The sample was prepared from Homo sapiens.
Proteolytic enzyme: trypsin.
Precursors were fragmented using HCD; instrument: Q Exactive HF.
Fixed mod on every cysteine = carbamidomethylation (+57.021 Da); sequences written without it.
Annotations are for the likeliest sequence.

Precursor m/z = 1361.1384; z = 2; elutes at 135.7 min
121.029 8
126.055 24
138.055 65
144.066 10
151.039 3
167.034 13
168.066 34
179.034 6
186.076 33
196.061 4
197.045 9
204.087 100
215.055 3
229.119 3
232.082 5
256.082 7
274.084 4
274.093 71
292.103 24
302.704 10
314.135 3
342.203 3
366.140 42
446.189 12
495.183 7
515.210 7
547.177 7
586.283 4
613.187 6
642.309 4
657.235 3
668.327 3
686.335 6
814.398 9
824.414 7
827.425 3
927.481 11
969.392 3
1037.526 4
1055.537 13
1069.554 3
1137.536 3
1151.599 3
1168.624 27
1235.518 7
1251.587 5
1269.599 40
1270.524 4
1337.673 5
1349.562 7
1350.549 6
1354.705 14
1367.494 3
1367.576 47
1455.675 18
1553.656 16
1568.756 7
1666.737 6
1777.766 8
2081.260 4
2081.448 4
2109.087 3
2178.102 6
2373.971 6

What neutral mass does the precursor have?
The value is 2720.262 Da, the product of (m/z − 1.00728) and 2.

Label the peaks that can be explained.
- 229.119: b2
- 314.135: int. PTD
- 342.203: b3
- 446.189: y4
- 515.210: y5-H3PO4
- 613.187: y5
- 642.309: int. PSDVDK
- 668.327: b6-H2O
- 686.335: b6
- 814.398: b7
- 927.481: b8
- 969.392: y8
- 1037.526: b9-H2O
- 1055.537: b9
- 1151.599: b10-NH3
- 1168.624: b10
- 1269.599: y12-H3PO4
- 1270.524: y11
- 1337.673: b11-NH3
- 1349.562: y12-H2O
- 1350.549: y12-NH3
- 1354.705: b11
- 1367.576: y12
- 1455.675: y13-H3PO4
- 1553.656: y13
- 1568.756: y14-H3PO4
- 1666.737: y14
- 1777.766: y15-NH3
- 2109.087: b18
- 2178.102: b19-H3PO4

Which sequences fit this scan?
VELSEQQLQLWPSDVDKLS(+79.97)PTDN [very strong, 99%]

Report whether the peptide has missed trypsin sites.
1 (after K17).

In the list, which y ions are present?
y4, y5, y8, y11, y12, y13 and y14.

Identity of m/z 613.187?
The peak at m/z 613.187 comes from y5, that is, the last 5 residues (SPTDN), charge 1+.